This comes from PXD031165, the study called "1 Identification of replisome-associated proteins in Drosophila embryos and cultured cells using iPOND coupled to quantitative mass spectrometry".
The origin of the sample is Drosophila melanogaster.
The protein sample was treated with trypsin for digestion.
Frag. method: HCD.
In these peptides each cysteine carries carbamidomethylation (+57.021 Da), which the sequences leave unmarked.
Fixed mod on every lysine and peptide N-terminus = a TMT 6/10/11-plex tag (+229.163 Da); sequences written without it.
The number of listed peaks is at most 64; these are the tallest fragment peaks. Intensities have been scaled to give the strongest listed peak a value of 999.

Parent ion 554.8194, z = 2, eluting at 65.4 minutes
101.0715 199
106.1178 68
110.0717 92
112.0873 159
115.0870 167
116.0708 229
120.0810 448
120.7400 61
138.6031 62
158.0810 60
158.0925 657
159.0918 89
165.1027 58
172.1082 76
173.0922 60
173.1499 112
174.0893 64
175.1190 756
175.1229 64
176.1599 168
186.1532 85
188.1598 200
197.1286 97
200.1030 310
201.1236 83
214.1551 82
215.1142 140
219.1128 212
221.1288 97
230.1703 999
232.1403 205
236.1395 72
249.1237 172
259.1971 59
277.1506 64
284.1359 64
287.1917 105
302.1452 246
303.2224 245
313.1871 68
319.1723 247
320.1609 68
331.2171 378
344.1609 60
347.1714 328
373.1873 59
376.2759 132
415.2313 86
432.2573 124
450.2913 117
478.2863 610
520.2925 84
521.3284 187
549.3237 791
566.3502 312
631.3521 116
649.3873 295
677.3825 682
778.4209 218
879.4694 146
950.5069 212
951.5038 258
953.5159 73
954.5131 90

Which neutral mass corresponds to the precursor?
In daltons, 1107.624, from (m/z − 1.00728) × 2.

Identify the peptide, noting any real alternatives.
TFAQISGR, probability 99%

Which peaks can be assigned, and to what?
- imm(Q), 101.07
- imm(R-NH3), 112.09
- imm(F), 120.08
- y1-NH3, 158.09
- internal-AQ-CO, 172.11
- y1, 175.12
- internal-AQ, 200.10
- internal-IS, 201.12
- y2-NH3, 215.11
- internal-FA, 219.11
- intact tag, 230.17
- y2, 232.14
- y3-NH3, 302.15
- a1, 303.22
- internal-AQI, 313.19
- y3, 319.17
- b1, 331.22
- internal-FAQ, 347.17
- y4-NH3, 415.23
- y4, 432.26
- a2, 450.29
- b2, 478.29
- a3, 521.33
- b3, 549.32
- y6, 631.35
- a4, 649.39
- b4, 677.38
- y7, 778.42

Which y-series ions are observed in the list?
y1, y2, y3, y4, y6 and y7.

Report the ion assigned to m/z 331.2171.
m/z 331.2171 is labelled b1, which refers to the first residue (T), charge 1+.

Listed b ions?
b1, b2, b3 and b4.

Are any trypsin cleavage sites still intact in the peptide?
Missed sites: 0.